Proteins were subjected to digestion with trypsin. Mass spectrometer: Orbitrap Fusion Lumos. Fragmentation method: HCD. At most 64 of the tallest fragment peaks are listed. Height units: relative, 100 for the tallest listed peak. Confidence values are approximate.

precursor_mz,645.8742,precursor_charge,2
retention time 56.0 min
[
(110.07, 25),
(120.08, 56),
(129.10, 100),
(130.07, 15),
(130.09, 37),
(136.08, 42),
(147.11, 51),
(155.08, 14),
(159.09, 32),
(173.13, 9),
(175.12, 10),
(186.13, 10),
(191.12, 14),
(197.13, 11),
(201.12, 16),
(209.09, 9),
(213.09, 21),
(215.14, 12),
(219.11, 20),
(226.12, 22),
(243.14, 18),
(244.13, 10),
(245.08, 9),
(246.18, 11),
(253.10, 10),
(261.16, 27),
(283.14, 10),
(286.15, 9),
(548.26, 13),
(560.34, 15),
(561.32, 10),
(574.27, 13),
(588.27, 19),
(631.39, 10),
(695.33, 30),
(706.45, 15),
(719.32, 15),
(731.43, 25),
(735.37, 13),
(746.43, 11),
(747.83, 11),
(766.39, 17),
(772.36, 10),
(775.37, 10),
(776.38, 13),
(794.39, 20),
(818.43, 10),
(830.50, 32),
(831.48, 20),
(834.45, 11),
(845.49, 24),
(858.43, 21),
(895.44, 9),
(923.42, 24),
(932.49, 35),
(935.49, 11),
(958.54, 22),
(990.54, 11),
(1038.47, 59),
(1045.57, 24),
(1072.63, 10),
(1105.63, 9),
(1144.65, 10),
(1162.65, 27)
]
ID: KGFIDVASNLVK
Conf.: good
Other possibilities: none
PTMs: none
Theoretical neutral mass: 1289.7343 Da
Error: -0.4 ppm
Intensity explained: 33%
Measured neutral mass: 1289.734 Da
What each peak is: 129.10 [y1-H2O], 120.08 [immonium F], 147.11 [y1], 130.09 [y1-NH3], 932.49 [b9], 1162.65 [y11], 1045.57 [b10], 845.49 [y8], 560.34 [y5], 246.18 [y2], 186.13 [b2], 631.39 [y6], 1144.65 [b11], 1105.63 [y10]